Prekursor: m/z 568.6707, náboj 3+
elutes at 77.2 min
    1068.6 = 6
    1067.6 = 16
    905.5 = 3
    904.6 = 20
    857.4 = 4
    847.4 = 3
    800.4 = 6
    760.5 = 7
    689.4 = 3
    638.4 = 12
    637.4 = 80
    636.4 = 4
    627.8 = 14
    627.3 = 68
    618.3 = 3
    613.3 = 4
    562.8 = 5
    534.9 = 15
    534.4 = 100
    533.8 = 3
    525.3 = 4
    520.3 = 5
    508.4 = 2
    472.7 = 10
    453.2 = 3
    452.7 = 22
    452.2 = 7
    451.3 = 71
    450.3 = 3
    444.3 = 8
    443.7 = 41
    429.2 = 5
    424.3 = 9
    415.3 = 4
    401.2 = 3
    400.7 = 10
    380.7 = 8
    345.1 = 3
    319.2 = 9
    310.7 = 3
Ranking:
1. [+304.2071]-AITVASGYWK[+304.2071] (very high)
PTMs: a TMTpro tag on the N-terminus and a TMTpro tag on K10 | Theoretical neutral mass: 1702.9903 Da | Error: -0.0 ppm | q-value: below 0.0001 | Measured neutral mass: 1702.990 Da
Assigned peaks:
| m/z | ion |
|---|---|
| 451.3 | y1 |
| 637.4 | y2 |
| 319.2 | y2^2+ |
| 800.4 | y3 |
| 400.7 | y3^2+ |
| 857.4 | y4 |
| 429.2 | y4^2+ |
| 472.7 | y5^2+ |
| 508.4 | y6^2+ |
| 689.4 | b4 |
| 760.5 | b5 |
| 847.4 | b6 |
| 424.3 | b6^2+ |
| 904.6 | b7 |
| 452.7 | b7^2+ |
| 1067.6 | b8 |
| 534.4 | b8^2+ |
| 627.3 | b9^2+ |
| 415.3 | b6-H2O^2+ |
| 443.7 | b7-H2O^2+ |
| 525.3 | b8-H2O^2+ |
| 452.2 | y1 iso1 |
| 638.4 | y2 iso1 |
| 905.5 | b7 iso1 |
| 1068.6 | b8 iso1 |

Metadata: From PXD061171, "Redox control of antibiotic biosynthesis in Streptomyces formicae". Organism(s): Streptomyces formicae. Sample details: material: whole-cell biomass; medium: SFM agar; time: 5 days growth. Protein cleavage by trypsin. For these measurements the instrument was Orbitrap Eclipse and fragmentation was done by CID. Low-resolution MS/MS; allow 0.5 m/z on fragment masses.